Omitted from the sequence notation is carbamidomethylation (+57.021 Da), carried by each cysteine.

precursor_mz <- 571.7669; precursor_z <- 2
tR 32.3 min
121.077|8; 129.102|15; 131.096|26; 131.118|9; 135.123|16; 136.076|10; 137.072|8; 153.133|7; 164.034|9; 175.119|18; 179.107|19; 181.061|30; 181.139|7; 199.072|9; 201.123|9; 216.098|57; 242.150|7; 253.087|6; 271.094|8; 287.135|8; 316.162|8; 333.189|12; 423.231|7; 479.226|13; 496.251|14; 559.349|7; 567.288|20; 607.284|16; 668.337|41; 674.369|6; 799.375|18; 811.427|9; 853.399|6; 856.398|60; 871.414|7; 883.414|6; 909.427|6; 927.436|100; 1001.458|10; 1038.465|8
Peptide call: SQAGMTAYGTR - 99%
Modified residues: none
Elemental formula: C46H75N15O17S
Calculated monoisotopic mass: 1141.5186 Da
Precursor error: +0.6 ppm
Explained intensity: 61%
Organism: Homo sapiens
Measured neutral mass: 1141.519 Da
Residues the ladder does not order: S1-Q2, G9-T10
Annotated peaks: y9 927.436, y8 856.398, b2 216.098, y6 668.337, y5 567.288, y1 175.119, y7 799.375, y4 496.251, y4-NH3 479.226, y3 333.189, Imm-Y 136.076, b2-NH3 199.072, b3 287.135, y3-NH3 316.162, y10-NH3 1038.465, y9-H2O 909.427

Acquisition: The sample material stems from Homo sapiens. Experimental condition: strain: primary fibroblasts; material: cell pellet; genotype: wild type; time: 2 days of labeling; growth state: confluent quiescent. The fragments were produced by HCD.